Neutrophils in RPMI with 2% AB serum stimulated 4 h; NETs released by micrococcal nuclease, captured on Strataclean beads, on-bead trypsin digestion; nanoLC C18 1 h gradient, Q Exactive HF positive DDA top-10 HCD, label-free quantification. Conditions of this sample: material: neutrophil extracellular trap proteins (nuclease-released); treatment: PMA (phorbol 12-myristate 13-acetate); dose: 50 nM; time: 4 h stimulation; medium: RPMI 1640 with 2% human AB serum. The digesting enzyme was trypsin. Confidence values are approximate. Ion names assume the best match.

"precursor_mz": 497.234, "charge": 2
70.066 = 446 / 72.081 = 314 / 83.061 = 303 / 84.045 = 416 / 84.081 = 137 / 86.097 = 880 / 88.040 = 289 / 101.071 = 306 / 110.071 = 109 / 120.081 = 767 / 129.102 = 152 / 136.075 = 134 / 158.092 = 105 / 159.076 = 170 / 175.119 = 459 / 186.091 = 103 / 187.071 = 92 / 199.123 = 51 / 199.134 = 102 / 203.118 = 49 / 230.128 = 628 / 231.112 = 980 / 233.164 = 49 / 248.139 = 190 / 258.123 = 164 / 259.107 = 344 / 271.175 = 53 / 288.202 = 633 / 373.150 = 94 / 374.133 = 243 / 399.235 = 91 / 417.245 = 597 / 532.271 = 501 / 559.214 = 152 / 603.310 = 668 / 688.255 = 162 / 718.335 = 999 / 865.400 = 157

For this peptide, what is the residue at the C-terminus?
The residue is arginine (R).

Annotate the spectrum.
* 175.119 = y_1 +R
* 288.202 = y_2 +L
* 417.245 = y_3 +E
* 532.271 = y_4 +D
* 603.310 = y_5 +A
* 718.335 = y_6 +D
* 865.400 = y_7 +F
* 158.092 = y_1-NH3
* 271.175 = y_2-NH3
* 399.235 = y_3-H2O
* 258.123 = b_2-H2O
* 259.107 = b_2-NH3
* 373.150 = b_3-H2O
* 374.133 = b_3-NH3
* 559.214 = b_5-H2O
* 688.255 = b_6-H2O
* 101.071 = a_1
* 248.139 = a_2
* 159.076 = internal DA-CO
* 187.071 = internal DA
* 84.045 = Imm-E-H2O
* 86.097 = Imm-L/I
* 88.040 = Imm-D
* 120.081 = Imm-F

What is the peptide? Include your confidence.
QFDADELR 99%

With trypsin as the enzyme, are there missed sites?
None.

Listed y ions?
y1, y2, y3, y4, y5, y6 and y7.

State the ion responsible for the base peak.
That peak, m/z 718.335, is y_6: the last 6 residues (DADELR), charge 1+.

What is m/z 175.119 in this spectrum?
The peak at m/z 175.119 comes from y_1, that is, the last residue (R), charge 1+.